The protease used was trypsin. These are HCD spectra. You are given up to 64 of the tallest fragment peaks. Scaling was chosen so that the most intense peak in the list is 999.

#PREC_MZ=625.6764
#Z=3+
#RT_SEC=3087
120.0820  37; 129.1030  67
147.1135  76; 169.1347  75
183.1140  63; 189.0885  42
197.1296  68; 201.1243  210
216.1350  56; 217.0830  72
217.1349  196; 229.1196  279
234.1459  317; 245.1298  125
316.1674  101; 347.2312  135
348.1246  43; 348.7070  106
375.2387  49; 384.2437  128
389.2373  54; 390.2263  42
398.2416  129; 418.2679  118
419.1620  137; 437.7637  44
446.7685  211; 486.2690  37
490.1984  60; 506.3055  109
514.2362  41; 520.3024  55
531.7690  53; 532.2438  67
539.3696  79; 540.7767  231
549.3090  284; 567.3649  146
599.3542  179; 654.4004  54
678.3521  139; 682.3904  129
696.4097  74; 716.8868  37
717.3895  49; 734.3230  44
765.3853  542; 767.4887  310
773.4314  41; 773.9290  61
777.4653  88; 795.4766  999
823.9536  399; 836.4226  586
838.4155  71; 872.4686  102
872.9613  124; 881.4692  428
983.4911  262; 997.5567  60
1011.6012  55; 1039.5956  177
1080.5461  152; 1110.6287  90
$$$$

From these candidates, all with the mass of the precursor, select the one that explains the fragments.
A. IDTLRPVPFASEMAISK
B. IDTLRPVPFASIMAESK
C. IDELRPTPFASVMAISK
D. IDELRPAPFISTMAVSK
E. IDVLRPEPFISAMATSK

Candidate A, IDTLRPVPFASEMAISK.

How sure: confident
Explained peaks: imm. F at 120.0820; y1-H2O+ at 129.1030; y1+ at 147.1135; internal PV-CO at 169.1347; internal DT-CO at 189.0885; internal PV at 197.1296; a2+ at 201.1243; y2-H2O+ at 216.1350; internal DT at 217.0830; internal PF-CO at 217.1349; b2+ at 229.1196; y2+ at 234.1459; internal PF at 245.1298; internal PFA at 316.1674; y3+ at 347.2312; internal SEM at 348.1246; b6++ at 348.7070; b7-H2O++ at 389.2373; b7++ at 398.2416; y4+ at 418.2679; internal ASEM at 419.1620; b8-H2O++ at 437.7637; b8++ at 446.7685; internal DTLR at 486.2690; b9++ at 520.3024; y10-H2O++ at 531.7690; internal PFASE at 532.2438; y10++ at 540.7767; y5+ at 549.3090; b5+ at 599.3542; y6+ at 678.3521; b6+ at 696.4097; y13++ at 716.8868; y13++ isotope at 717.3895; y7+ at 765.3853; y14++ at 773.4314; y14++ isotope at 773.9290; b7-H2O+ at 777.4653; b7+ at 795.4766; y15++ at 823.9536; y8+ at 836.4226; y16-H2O++ at 872.4686; y16-NH3++ at 872.9613; y16++ at 881.4692; y9+ at 983.4911; a9+ at 1011.6012; b9+ at 1039.5956; y10+ at 1080.5461; b10+ at 1110.6287